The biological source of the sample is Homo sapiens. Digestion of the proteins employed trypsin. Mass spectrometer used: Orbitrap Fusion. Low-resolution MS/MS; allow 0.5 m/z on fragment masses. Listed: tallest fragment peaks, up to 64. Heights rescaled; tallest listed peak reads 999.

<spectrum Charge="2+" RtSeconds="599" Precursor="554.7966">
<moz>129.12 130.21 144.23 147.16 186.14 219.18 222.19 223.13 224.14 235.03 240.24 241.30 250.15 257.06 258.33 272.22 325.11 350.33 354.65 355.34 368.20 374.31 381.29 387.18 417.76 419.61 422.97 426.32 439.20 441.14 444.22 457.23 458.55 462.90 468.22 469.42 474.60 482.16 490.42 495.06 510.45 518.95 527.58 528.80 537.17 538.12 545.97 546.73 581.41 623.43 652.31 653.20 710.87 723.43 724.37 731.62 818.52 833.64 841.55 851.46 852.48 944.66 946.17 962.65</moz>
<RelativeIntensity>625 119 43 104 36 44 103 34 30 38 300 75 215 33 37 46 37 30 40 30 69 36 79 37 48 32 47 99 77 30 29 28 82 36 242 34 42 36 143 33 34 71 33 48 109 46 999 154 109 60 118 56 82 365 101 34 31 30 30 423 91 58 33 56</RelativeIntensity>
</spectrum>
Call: EKKAALSMCK
Chance of being right: 99%
PTMs: none | Explained intensity: 68% | Residues whose order the peaks leave open: none
Annotated peaks:
- y1, 147.16
- y2, 250.15
- y3, 381.29
- y4, 468.22
- y5, 581.41
- y6, 652.31
- y7, 723.43
- y8, 851.46
- y8++, 426.32
- y9++, 490.42
- b4, 457.23
- y1-H2O, 129.12
- b2-H2O, 240.24
- b3-H2O, 368.20
- b4-H2O, 439.20
- b6-H2O, 623.43
- b8-H2O, 841.55
- parent-H2O++, 545.97
- y4 isotope, 469.42
- y6 isotope, 653.20
- y7 isotope, 724.37
- y8 isotope, 852.48